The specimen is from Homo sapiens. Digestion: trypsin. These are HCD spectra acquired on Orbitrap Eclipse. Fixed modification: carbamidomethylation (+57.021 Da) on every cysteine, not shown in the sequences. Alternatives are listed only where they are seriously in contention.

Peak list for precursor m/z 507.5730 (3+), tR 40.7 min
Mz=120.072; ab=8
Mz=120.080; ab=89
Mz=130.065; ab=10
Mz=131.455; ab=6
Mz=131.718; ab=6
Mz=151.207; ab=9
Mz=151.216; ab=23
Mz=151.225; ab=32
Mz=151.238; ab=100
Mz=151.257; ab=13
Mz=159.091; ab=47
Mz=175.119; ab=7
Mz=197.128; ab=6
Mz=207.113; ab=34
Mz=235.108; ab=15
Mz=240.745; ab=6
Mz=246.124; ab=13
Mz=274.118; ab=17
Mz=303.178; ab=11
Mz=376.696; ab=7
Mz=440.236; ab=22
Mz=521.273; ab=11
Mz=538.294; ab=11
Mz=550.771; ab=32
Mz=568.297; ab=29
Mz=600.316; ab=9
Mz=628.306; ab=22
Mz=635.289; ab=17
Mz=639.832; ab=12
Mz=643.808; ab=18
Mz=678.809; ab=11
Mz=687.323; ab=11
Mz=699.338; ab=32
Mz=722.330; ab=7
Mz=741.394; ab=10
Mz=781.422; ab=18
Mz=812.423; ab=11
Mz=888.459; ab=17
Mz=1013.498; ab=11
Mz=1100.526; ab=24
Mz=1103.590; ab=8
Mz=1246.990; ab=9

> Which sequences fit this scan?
{"FSWSSNLMQHQR": 0.99}

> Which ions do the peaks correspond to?
175.119 = y1, 303.178 = y2, 440.236 = y3, 568.297 = y4, 699.338 = y5, 812.423 = y6, 1013.498 = y8, 1100.526 = y9, 550.771 = y9^2, 643.808 = y10^2, 687.323 = y11^2, 235.108 = b2, 678.809 = y11-17^2, 207.113 = a2, 246.124 = int SW-28, 274.118 = int SW, 120.080 = immonium F, 159.091 = immonium W
Further peaks fit a co-eluting peptide: ERENVLFLTSGTR, charge 3, m/z 507.94; its peaks: 521.273 = y5, 628.306 = b5, 741.394 = b6, 781.422 = y7, 888.459 = b7